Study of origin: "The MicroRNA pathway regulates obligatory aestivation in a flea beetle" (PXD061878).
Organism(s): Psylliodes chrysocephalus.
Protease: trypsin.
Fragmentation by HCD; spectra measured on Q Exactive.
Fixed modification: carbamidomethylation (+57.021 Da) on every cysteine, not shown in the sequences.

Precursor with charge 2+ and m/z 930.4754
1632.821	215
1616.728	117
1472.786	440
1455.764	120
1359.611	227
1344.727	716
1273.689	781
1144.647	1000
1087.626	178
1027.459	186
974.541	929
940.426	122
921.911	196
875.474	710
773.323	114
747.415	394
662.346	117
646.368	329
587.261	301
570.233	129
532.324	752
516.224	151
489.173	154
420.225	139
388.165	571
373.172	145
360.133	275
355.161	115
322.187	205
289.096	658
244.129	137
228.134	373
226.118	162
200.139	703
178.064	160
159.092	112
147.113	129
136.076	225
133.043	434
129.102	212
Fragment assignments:
y2 +RF 322.187
y4 +PL 532.324
y5 +N 646.368
y6 +T 747.415
y7 +Q 875.474
y8 +V 974.541
y9 +I 1087.626
y10 +G 1144.647
y11 +E 1273.689
y12 +A 1344.727
y13 +Q 1472.786
y14 +C 1632.821
b2 +NL 228.134
b3 +C 388.165
b4 +Q 516.224
b5 +A 587.261
b7 +EG 773.323
y13-NH3 1455.764
b5-NH3 570.233
a2 200.139
int CQ 289.096
int CQA 360.133
int CQAE 489.173
immonium C(cam) 133.043
Peptide: NLCQAEGIVQTNPLRF
Reliability: high
Modified residues: only the fixed ones; Calculated mass: 1858.9360 Da; Mass error: +0.2 ppm; Explained intensity: 81%; Bond coverage: 12 of 15; Protein's organism: Psylliodes chrysocephalus